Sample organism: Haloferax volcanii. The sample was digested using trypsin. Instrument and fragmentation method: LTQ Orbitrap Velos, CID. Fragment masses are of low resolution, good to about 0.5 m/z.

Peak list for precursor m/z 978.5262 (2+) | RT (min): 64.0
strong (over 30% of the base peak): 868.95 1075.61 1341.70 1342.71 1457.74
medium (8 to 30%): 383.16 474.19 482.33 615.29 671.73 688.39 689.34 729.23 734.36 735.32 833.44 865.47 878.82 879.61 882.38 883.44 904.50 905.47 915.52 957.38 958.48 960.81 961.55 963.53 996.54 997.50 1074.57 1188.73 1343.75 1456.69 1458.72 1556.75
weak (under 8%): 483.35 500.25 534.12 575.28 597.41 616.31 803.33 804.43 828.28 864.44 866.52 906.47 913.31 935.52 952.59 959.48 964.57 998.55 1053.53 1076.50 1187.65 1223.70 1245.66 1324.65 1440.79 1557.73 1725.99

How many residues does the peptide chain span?
It contains 20 residues.

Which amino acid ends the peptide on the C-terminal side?
Residue: arginine (R).

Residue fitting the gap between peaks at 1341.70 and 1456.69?
The difference is 114.99, which corresponds to aspartate (D), residue mass 115.03.

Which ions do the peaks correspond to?
m/z 474.19: y5
m/z 575.28: y6 +T
m/z 688.39: y7 +L
m/z 803.33: y8 +D
m/z 904.50: y9 +T
m/z 1074.57: y11 +VA
m/z 1187.65: y12 +L
m/z 1341.70: y14 +PG
m/z 1456.69: y15 +D
m/z 500.25: b5
m/z 615.29: b6 +D
m/z 882.38: b9 +PGL
m/z 957.38: y10-H2O
m/z 1324.65: y14-NH3
m/z 383.16: b4-H2O
m/z 482.33: b5-H2O
m/z 597.41: b6-H2O
m/z 864.44: b9-H2O
m/z 865.47: b9-NH3
m/z 963.53: b10-H2O
m/z 616.31: b6 isotope
m/z 689.34: y7 isotope
m/z 804.43: y8 isotope
m/z 866.52: b9-NH3 isotope

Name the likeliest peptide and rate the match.
TVTVVDPGLVATDLTGGQGR, probability 0.99

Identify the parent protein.
SDR family oxidoreductase (JK351_03795, A0A8T5CIZ1), residues 175 to 194; the same sequence is also encoded elsewhere (other genes: 2).

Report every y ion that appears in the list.
y5, y6, y7, y8, y9, y11, y12, y14 and y15.

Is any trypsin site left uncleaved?
There are none.